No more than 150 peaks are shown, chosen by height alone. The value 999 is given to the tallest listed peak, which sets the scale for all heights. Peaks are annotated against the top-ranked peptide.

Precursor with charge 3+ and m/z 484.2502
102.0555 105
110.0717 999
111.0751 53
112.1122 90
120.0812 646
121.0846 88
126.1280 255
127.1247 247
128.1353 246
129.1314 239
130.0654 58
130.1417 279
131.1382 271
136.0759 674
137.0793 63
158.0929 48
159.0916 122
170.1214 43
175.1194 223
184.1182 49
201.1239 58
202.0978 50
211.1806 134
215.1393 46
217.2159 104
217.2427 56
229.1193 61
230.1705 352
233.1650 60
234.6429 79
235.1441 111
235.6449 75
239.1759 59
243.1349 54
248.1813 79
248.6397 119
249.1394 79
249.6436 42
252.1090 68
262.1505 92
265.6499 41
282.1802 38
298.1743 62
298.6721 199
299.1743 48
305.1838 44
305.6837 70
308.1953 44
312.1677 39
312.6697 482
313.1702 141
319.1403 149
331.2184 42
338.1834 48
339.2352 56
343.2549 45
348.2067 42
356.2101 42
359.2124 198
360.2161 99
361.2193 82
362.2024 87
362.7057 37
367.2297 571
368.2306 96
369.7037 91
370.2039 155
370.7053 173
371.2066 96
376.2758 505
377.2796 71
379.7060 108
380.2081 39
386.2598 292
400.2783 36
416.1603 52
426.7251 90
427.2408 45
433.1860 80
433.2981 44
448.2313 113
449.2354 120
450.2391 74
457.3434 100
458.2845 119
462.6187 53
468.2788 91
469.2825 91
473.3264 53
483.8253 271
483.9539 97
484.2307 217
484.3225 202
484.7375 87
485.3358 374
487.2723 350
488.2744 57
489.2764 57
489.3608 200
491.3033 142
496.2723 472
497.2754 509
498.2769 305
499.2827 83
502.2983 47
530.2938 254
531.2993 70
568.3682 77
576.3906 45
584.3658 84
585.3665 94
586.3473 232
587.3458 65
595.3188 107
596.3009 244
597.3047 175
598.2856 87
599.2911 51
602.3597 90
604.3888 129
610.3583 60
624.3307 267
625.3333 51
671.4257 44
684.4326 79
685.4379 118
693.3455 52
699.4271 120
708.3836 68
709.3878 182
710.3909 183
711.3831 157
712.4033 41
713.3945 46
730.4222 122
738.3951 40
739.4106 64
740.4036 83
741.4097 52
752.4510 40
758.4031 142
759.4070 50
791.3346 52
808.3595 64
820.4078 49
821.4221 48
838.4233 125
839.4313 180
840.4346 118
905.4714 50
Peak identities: y2 +HY = 319.1403; y3 +N = 433.1860; y6 +DFI = 808.3595; b1 +[TMT6plex]-H = 367.2297; b1^2 = 184.1182; b2 +Y = 530.2938; b2^2 = 265.6499; b4 +LD = 758.4031; b4^2 = 379.7060; b5 +F = 905.4714; y3-NH3 = 416.1603; y6-NH3 = 791.3346; a1 = 339.2352; a2 = 502.2983; immonium H = 110.0717; immonium F = 120.0812; immonium Y = 136.0759; intact tag = 230.1705; tag reporter = 126.1280; tag reporter = 127.1247; tag reporter = 128.1353; tag reporter = 129.1314; tag reporter = 130.1417; tag reporter = 131.1382; immonium H isotope = 111.0751; immonium F isotope = 121.0846; immonium Y isotope = 137.0793; b1 isotope = 368.2306; b4^2 isotope = 380.2081; b2 isotope = 531.2993; b4 isotope = 759.4070
Sequences that fit: {"[TMT6plex]-HYLDFINHY": 0.85}
PTMs: a TMT 6/10/11-plex tag on the N-terminus | Calculated mass: 1449.7244 Da | Share of listed intensity explained: 32% | Cleavages seen: 7 of 8 | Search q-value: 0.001 | Order not fixed by the main ion series: H8-Y9

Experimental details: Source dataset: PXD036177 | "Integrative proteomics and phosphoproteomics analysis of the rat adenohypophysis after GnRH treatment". The sample comes from Rattus norvegicus. Conditions of this sample: material: adenohypophysis; multiplexed conditions: negative control and GnRH (gonadorelin) treated. Proteolysis was carried out with trypsin. For these measurements the instrument was Q Exactive HF and fragmentation was done by HCD.